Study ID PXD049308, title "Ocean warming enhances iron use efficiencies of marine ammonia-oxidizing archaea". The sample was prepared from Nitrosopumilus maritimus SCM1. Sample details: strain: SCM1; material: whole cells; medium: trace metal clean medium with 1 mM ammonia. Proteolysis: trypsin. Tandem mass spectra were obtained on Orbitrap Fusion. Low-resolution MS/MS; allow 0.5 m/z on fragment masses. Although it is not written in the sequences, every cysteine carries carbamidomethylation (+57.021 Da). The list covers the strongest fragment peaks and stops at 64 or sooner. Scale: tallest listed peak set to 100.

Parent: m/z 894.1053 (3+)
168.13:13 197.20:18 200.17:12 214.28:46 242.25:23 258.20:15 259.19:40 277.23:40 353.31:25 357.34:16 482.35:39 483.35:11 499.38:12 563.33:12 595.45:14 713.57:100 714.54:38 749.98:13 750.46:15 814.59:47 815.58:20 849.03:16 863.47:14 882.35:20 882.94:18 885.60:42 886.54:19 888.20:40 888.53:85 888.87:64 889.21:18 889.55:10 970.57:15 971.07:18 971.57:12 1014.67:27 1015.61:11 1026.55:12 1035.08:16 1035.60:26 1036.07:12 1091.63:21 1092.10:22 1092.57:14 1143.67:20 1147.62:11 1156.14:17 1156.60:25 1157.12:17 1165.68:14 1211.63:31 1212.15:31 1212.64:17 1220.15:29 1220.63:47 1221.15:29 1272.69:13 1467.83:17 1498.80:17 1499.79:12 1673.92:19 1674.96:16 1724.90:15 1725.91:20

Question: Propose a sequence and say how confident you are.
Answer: QIQELESKPEPEEEEATPEQLAR - 0.99

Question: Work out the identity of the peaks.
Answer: 713.57: y6, 888.53: precursor-18^3+, 814.59: y7, 214.28: a2, 885.60: y8, 482.35: b4-17, 714.54: y6 isotope, 1220.15: y21^2+, 1014.67: y9, 353.31: b3-17, 242.25: b2, 1091.63: y19^2+, 1143.67: y10, 815.58: y7 isotope, 1725.91: y15 isotope, 886.54: y8 isotope, 1156.14: y20^2+, 1498.80: y13, 1035.08: y18^2+, 357.34: y6^2+, 1724.90: y15, 970.57: y17^2+, 595.45: b5-17, 1165.68: b10-17, 749.98: y13^2+, 1272.69: y11, 499.38: b4, 1499.79: y13 isotope, 483.35: b4-17 isotope, 1015.61: y9 isotope

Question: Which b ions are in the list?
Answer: b2 and b4.